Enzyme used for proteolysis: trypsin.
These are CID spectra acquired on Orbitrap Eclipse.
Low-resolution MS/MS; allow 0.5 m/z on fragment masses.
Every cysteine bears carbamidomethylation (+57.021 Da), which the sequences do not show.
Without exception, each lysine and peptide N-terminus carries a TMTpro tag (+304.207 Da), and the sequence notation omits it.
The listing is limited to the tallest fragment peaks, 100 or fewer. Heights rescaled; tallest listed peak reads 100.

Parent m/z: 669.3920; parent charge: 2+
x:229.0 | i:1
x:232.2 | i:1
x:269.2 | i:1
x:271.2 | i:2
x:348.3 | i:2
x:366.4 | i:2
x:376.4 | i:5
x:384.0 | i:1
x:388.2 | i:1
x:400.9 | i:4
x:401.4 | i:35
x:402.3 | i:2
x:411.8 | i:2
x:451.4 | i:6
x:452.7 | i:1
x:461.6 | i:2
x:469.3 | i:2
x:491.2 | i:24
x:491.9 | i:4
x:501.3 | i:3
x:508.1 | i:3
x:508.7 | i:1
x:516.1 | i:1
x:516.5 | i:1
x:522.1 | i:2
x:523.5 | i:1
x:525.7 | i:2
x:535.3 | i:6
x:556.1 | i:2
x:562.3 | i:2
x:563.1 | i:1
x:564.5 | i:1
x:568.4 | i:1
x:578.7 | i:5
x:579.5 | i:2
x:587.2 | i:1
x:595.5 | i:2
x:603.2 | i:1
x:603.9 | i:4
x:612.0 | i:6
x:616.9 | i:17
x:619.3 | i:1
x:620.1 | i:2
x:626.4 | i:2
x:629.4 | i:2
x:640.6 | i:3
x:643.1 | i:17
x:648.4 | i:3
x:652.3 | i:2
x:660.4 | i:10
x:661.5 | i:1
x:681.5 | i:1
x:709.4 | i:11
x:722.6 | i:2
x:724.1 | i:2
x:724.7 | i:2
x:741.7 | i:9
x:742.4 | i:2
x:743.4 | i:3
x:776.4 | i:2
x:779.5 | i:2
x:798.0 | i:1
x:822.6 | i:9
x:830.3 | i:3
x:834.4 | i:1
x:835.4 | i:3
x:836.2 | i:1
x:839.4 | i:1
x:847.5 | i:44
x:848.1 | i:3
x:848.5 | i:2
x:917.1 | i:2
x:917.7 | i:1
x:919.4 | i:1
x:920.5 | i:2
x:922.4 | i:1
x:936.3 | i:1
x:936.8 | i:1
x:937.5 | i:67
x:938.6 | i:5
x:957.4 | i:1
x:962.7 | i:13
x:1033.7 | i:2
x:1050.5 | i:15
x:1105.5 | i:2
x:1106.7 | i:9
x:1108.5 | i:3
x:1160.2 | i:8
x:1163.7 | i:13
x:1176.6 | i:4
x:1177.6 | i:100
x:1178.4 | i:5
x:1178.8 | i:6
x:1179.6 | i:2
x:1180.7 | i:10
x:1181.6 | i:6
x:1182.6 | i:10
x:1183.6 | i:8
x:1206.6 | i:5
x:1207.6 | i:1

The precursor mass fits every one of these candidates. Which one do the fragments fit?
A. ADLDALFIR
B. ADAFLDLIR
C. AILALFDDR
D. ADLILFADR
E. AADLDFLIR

B, namely ADAFLDLIR. Totals of matched b and y ions: 8 for A, 15 for B, 3 for C, 8 for D and 9 for E.

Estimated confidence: almost certain, 99%
Fragment annotation:
376.4 b1
401.4 y3
402.3 y3 isotope
491.2 b2
660.4 prec-H2O++
709.4 b4
776.4 y6
822.6 b5
847.5 y7
937.5 b6
938.6 b6 isotope
962.7 y8
1050.5 b7
1163.7 b8